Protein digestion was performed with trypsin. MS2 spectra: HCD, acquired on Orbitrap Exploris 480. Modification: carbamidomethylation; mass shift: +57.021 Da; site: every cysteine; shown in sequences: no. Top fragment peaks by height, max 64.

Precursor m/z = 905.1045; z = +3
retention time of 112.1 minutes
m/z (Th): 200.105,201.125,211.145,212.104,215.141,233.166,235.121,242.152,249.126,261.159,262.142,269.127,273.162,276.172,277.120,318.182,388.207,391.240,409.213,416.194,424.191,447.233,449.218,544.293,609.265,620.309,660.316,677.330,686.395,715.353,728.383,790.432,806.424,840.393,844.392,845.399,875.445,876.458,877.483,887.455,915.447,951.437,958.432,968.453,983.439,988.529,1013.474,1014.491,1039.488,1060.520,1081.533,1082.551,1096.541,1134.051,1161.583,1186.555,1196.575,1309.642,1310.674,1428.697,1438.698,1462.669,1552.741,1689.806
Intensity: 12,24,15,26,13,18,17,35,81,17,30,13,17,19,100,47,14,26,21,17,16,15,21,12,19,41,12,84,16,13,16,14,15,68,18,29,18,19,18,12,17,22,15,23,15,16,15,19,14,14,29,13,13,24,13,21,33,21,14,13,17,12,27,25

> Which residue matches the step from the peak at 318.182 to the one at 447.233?
That is a gap of 129.051, so it matches glutamate (E) (residue mass 129.043).

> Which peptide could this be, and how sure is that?
GIFEFTDTIHNEIDLQYGPNFKD - 99%

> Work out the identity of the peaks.
262.142: y2, 269.127: internal GPN, 318.182: b3, 409.213: y3, 416.194: internal GPNF, 424.191: internal FEF, 447.233: b4, 620.309: y5, 660.316: y6-NH3, 677.330: y6, 840.393: y7, 845.399: y14^2, 951.437: y8-NH3, 968.453: y8, 1060.520: y18^2, 1081.533: y9, 1134.051: y19^2, 1161.583: b10, 1196.575: y10, 1309.642: y11, 1438.698: y12, 1552.741: y13, 1689.806: y14

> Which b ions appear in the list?
b3, b4 and b10.

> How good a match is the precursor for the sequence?
Compared with the calculated m/z (905.0975), the error amounts to +7.7 ppm.

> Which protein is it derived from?
Apolipophorins (A0A8R2AHC4), residues 1204 to 1226; the same sequence is also encoded elsewhere (other genes: 2).